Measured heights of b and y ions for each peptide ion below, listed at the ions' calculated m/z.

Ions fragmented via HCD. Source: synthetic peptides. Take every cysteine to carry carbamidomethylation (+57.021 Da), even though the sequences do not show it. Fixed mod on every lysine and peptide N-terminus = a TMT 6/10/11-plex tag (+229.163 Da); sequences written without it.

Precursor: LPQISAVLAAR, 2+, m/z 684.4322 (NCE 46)
175.119 100 y1
246.156 14 y2
317.193 17 y3
343.254 97 b1
430.277 18 y4
440.307 6 b2
513.309 3 y10(2+)
529.346 11 y5
568.366 55 b3
600.383 13 y6
681.450 14 b4
687.415 32 y7
768.482 16 b5
800.499 24 y8
839.519 26 b6
928.557 12 y9
938.587 9 b7
1025.610 70 y10
1051.671 2 b8

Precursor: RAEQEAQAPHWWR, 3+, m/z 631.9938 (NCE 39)
175.119 100 y1
193.639 5 b1(2+)
293.679 18 b3(2+)
342.672 21 y4(2+)
357.708 12 b4(2+)
361.198 17 y2
391.198 13 y5(2+)
422.230 50 b5(2+)
457.748 25 b6(2+)
521.778 65 b7(2+)
547.278 31 y3
557.296 38 b8(2+)
586.351 11 b3
605.823 7 b9(2+)
674.352 9 b10(2+)
684.336 17 y4
714.410 6 b4
781.389 46 y5
843.452 13 b5
852.426 16 y6
914.489 11 b6
980.485 5 y7
1042.548 12 b7
1051.522 6 y8
1113.585 4 b8

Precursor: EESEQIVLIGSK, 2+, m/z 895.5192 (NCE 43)
359.213 55 b1
376.276 33 y1
463.308 21 y2
488.255 46 b2
520.329 60 y3
575.287 25 b3
633.413 27 y4
704.330 51 b4
746.497 19 y5
832.389 100 b5
845.566 11 y6
945.473 44 b6
958.650 3 y7
1044.541 30 b7
1086.708 1 y8
1157.625 11 b8
1270.709 1 b9

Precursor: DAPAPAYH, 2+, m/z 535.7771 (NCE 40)
156.077 100 y1
319.140 13 y2
345.197 15 b1
390.177 2 y3
416.234 23 b2
487.230 4 y4
513.287 8 b3
584.324 42 b4
681.377 4 b5
752.414 21 b6
915.477 4 b7

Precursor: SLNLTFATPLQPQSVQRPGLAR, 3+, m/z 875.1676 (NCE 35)
175.119 88 y1
246.156 12 y2
317.202 69 b1
430.286 44 b2
513.314 81 y5
544.329 94 b3
604.847 38 y11(2+)
657.413 69 b4
668.876 6 y12(2+)
669.415 6 y6
758.461 100 b5
773.944 62 y14(2+)
824.468 12 y15(2+)
859.987 19 y16(2+)
905.529 56 b6
933.521 31 y17(2+)
976.567 81 b7
984.045 31 y18(2+)
1040.587 25 y19(2+)
1077.614 81 b8
1097.608 25 y20(2+)
1154.150 12 y21(2+)
1208.686 38 y11
1225.192 19 b21(2+)
1287.751 12 b10
1336.744 6 y12
1415.810 6 b11
1546.881 19 y14

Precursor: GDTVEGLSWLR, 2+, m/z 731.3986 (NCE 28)
175.119 70 y1
287.192 12 b1
288.203 9 y2
402.219 100 b2
474.282 13 y3
503.266 16 b3
602.335 22 b4
788.399 25 b6
860.462 13 y7
901.483 33 b7
959.531 15 y8
988.515 46 b8
1060.579 84 y9
1174.594 24 b9
1175.605 13 y10
1287.678 38 b10

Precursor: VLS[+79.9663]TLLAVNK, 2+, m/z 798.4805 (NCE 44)
329.239 100 b1
376.276 40 y1
442.323 34 b2
490.319 51 y2
589.387 28 y3
660.424 30 y4
773.508 18 y5
886.592 6 y6
987.640 4 y7

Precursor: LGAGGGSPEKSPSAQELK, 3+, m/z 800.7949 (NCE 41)
343.254 74 b1
376.276 100 y1
400.276 55 b2
471.313 39 b3
489.360 64 y2
528.334 19 b4
585.356 19 b5
618.402 32 y3
642.377 31 b6
656.885 36 b10(2+)
700.401 29 b11(2+)
723.440 16 y9(2+)
729.409 56 b7
746.461 22 y4
792.443 12 b13(2+)
817.498 20 y5
826.462 3 b8
827.962 6 b14(2+)
836.488 22 y11(2+)
891.991 14 b15(2+)
904.530 12 y6
955.505 29 b9
956.512 26 b16(2+)
965.536 8 y15(2+)
1001.583 54 y7
1013.055 3 b17(2+)
1029.565 12 y17(2+)
1088.615 25 y8